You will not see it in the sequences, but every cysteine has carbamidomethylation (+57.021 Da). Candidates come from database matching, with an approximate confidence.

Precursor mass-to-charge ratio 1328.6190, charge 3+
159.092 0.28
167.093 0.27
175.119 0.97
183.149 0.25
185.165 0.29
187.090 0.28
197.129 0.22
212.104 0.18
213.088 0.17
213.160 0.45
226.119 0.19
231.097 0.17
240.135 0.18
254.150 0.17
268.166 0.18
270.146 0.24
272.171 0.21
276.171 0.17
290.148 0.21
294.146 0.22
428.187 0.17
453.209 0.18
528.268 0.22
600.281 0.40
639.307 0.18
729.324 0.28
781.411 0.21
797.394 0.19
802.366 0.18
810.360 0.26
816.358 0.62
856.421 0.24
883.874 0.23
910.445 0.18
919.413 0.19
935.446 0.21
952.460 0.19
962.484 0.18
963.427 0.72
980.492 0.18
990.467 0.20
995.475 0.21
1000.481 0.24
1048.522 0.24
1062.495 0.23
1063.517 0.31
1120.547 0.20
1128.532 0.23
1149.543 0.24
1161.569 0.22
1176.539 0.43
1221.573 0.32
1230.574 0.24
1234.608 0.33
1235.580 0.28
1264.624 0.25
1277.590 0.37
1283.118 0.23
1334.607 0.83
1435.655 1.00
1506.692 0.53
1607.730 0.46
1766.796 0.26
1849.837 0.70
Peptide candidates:
1. LVETYEDKDGAWDDEIAALGGQTATGTNVFSEFYDR | 90%
Error: +8.3 ppm
Bonds covered: 18 of 35
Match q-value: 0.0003
Observed mass: 3982.835 Da
Ions assigned: y12 = 1435.655 | y1 = 175.119 | y11 = 1334.607 | y7 = 963.427 | y17 = 1849.837 | y6 = 816.358 | y13 = 1506.692 | y14 = 1607.730 | b2 = 213.160 | y9 = 1176.539 | y4 = 600.281 | y10 = 1277.590 | b11 = 1221.573 | a2 = 185.165 | immonium W = 159.092 | y5 = 729.324 | b14-H2O²⁺ = 810.360 | b23-H2O²⁺ = 1230.574 | b15²⁺ = 883.874 | y8 = 1062.495 | y2 = 290.148 | y3 = 453.209 | int(ET) = 231.097 | int(ET-H2O) = 213.088

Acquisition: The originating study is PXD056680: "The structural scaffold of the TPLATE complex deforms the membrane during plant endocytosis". The sample under study is from Arabidopsis thaliana. The study determines the structure and flexibility of the plant TPLATE endocytic complex by integrative structural approaches including crosslinking mass spectrometry. The proteins had been digested by trypsin.